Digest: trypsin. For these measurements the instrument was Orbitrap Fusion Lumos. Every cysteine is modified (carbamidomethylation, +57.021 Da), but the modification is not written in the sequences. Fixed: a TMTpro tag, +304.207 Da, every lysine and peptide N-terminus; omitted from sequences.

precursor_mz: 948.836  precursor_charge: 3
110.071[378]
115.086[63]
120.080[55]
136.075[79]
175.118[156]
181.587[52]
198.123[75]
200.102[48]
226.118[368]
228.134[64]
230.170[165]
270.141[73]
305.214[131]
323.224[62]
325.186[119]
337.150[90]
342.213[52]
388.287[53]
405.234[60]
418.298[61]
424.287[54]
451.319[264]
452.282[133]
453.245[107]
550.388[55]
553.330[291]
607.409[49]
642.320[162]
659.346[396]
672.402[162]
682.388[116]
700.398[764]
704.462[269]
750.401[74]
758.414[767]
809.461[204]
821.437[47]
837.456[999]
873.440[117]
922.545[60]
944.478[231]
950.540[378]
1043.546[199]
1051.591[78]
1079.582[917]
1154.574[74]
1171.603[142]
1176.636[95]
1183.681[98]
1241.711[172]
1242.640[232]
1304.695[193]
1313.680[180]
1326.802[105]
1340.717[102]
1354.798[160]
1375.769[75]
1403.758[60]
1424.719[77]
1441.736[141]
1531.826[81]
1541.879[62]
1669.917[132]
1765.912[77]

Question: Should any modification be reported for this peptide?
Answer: Modifications to report: none.

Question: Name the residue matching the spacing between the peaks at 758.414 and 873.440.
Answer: The gap amounts to 115.026; the matching residue is aspartate (D) at residue mass 115.027.

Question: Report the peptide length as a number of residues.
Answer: 23 amino acid residues.

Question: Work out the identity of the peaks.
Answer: 110.071 -> imm(H) | 120.080 -> imm(F) | 175.118 -> y1 | 198.123 -> int. PQ-CO | 200.102 -> int. QA | 226.118 -> int. PQ | 228.134 -> int. QV | 305.214 -> whole tag | 325.186 -> int. PQV | 424.287 -> a1 | 452.282 -> b1 | 453.245 -> int. PQVQ | 553.330 -> b2 | 642.320 -> y6-NH3 | 659.346 -> y6 | 672.402 -> a3 | 682.388 -> b3-H2O | 700.398 -> b3 | 758.414 -> y7 | 809.461 -> a4 | 837.456 -> b4 | 873.440 -> y8 | 922.545 -> a5 | 944.478 -> y9 | 950.540 -> b5 | 1043.546 -> y10 | 1051.591 -> a6 | 1079.582 -> b6 | 1154.574 -> y11-NH3 | 1171.603 -> y11 | 1176.636 -> b7 | 1242.640 -> y12 | 1304.695 -> b8 | 1313.680 -> y13 | 1375.769 -> a9 | 1403.758 -> b9 | 1424.719 -> y14-NH3 | 1441.736 -> y14 | 1531.826 -> b10 | 1765.912 -> y17

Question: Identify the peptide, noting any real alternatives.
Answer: FTFHLEPQVQAAQVADVPATSQR
Assignment confidence: near certain, 99%

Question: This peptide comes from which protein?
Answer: Coiled-coil domain-containing protein 22 (Ccdc22, Q9JIG7), residues 299 to 321.

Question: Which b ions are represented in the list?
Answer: b1, b2, b3, b4, b5, b6, b7, b8, b9 and b10.

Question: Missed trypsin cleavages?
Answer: No missed cleavages.

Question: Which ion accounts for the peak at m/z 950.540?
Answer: m/z 950.540 represents b5, namely the first 5 residues (FTFHL), charge 1+.